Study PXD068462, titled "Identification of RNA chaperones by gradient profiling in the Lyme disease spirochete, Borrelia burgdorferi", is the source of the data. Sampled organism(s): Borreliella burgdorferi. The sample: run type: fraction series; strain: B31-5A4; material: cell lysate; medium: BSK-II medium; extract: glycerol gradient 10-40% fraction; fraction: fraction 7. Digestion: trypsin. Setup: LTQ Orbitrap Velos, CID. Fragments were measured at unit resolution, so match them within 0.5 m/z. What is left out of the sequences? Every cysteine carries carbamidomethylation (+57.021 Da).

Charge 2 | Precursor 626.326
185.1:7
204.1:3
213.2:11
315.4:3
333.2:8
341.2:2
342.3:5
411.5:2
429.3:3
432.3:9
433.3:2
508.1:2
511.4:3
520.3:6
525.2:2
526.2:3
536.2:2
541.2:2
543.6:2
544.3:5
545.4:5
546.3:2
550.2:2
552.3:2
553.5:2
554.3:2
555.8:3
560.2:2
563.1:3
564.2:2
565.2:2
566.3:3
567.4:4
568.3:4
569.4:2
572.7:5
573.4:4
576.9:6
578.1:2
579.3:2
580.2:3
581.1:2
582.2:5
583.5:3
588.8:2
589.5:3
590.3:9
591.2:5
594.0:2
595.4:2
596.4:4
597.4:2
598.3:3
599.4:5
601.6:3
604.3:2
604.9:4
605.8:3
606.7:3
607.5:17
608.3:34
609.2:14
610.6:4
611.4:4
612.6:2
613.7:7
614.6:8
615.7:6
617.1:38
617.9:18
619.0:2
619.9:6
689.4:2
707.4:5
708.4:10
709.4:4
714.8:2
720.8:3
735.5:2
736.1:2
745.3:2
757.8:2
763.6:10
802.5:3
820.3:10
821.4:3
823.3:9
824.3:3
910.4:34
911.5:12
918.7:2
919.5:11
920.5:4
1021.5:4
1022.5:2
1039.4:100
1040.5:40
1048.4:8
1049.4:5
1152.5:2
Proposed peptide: VIESDYIVEGK
Confidence: secure, 99%
Competing matches: none close
Mods: none | Share of listed intensity explained: 55% | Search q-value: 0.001 | Species: Borreliella burgdorferi | Residues the ladder does not order: V1-I2, G10-K11
Peaks accounted for:
ion	m/z
y9	1039.4
y9 isotope	1040.5
precursor-H2O^2	617.1
y8	910.4
y8 isotope	911.5
b8	919.5
b2	213.2
b7	820.3
y6	708.4
y4	432.3
y7	823.3
y3	333.2
b9	1048.4
a2	185.1
y5	545.4
b5	544.3
b9 isotope	1049.4
b3	342.3
b6	707.4
y6 isotope	709.4
b8 isotope	920.5
y9-H2O	1021.5
b7-H2O	802.5
y2	204.1
b7 isotope	821.4
y7 isotope	824.3
b4	429.3
b5-H2O	526.2
y4 isotope	433.3
y5 isotope	546.3